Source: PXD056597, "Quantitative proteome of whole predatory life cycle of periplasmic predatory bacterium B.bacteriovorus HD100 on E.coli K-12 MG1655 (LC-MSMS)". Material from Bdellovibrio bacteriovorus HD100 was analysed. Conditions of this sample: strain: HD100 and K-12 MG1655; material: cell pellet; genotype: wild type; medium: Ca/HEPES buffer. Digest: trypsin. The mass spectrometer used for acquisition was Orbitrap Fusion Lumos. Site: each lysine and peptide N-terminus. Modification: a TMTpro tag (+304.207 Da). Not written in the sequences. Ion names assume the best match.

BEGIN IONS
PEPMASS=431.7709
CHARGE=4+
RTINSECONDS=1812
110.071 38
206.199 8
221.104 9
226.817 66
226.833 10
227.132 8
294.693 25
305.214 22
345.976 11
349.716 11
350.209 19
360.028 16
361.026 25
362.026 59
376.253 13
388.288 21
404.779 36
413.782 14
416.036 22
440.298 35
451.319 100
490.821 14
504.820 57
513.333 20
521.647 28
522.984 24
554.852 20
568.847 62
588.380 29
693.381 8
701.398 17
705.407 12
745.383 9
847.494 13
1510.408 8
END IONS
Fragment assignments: 110.071 [imm. H], 294.693 [y2++], 305.214 [whole tag], 350.209 [y3-NH3++], 376.253 [b1], 404.779 [b2++], 440.298 [b3++], 451.319 [y1], 504.820 [b4++], 568.847 [b5++], 588.380 [y2]
Best hit: AKAEQHK (confidence 99%)
Mods: only the fixed ones | Formula: C58[13C]21H133N15[15N]6O20 | Calculated monoisotopic mass: 1723.0562 Da | Share of listed intensity explained: 49% | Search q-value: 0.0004 | Protein: Glycine dehydrogenase (decarboxylating) (gcvP, Q6MPZ6) | Position in protein: 634-640 | Species: Bdellovibrio bacteriovorus | Observed mass: 1723.054 Da